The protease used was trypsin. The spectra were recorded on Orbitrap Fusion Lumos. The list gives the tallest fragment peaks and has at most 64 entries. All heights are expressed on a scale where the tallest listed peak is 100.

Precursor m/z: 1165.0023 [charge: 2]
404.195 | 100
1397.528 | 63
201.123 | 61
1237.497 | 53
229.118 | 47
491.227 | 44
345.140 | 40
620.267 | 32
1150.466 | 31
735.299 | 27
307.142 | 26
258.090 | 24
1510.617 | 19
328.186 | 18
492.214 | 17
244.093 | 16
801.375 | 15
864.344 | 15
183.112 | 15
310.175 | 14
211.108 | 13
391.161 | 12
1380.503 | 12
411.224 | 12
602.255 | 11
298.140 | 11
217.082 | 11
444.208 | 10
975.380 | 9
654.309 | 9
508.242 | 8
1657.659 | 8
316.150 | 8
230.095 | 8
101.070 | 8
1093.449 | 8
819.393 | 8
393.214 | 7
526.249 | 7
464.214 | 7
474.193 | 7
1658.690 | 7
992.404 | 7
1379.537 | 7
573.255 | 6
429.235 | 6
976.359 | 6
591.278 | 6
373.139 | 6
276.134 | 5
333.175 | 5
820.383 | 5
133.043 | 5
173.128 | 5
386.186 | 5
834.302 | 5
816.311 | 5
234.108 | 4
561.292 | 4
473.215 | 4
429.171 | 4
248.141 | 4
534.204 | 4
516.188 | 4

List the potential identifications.
1. EVVTDQFLC[+57.0215]SGTQEDESPC[+57.0215]K (0.99)

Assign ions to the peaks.
101.070 imm Q
133.043 imm C(cam)
201.123 a2
211.108 b2-H2O
217.082 TD internal
229.118 b2
230.095 PC[+57.0215]-CO internal
244.093 DQ internal
248.141 QF-CO internal
258.090 PC[+57.0215] internal
276.134 QF internal
298.140 VTD-H2O internal
307.142 y2
310.175 b3-H2O
316.150 VTD internal
328.186 b3
345.140 TDQ internal
386.186 y3-H2O
391.161 DQF internal
404.195 y3
411.224 b4-H2O
429.235 b4
444.208 VTDQ internal
473.215 y4-H2O
474.193 y4-NH3
491.227 y4
526.249 b5-H2O
602.255 y5-H2O
620.267 y5
654.309 b6-H2O
735.299 y6
801.375 b7-H2O
819.393 b7
864.344 y7
975.380 y8-NH3
992.404 y8
1093.449 y9
1150.466 y10
1237.497 y11
1379.537 y12-H2O
1380.503 y12-NH3
1397.528 y12
1510.617 y13
1657.659 y14